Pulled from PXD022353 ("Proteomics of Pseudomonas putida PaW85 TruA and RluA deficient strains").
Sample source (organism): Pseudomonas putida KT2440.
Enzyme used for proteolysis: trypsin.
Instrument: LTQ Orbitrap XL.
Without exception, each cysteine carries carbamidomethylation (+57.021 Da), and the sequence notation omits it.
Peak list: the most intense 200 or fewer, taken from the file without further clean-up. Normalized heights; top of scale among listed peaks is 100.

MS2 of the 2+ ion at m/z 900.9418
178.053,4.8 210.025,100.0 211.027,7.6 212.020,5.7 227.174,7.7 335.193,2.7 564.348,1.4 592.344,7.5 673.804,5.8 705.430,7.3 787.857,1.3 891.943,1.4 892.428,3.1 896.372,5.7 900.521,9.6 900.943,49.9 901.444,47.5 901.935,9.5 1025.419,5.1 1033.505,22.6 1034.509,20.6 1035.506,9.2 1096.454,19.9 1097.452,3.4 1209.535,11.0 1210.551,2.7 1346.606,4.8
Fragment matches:
ion	m/z
y3 +TSK	335.193
y8	896.372
y9 +E	1025.419
y10 +A	1096.454
y11 +L	1209.535
y12 +H	1346.606
y12²⁺	673.804
y14²⁺ +VE	787.857
b2 +LL	227.174
b5 +VEH	592.344
b6 +L	705.430
a5	564.348
precursor-H2O²⁺	891.943
precursor-NH3²⁺	892.428
precursor²⁺	900.943
precursor²⁺ iso1	901.444
y10 iso1	1097.452
Best candidate: LLVEHLAESGCEQTSK, probability 0.90
PTMs: only the fixed ones; Molecular formula: C75H125N21O28S; Mass error: -1.8 ppm; Backbone bonds with an ion: 7 of 15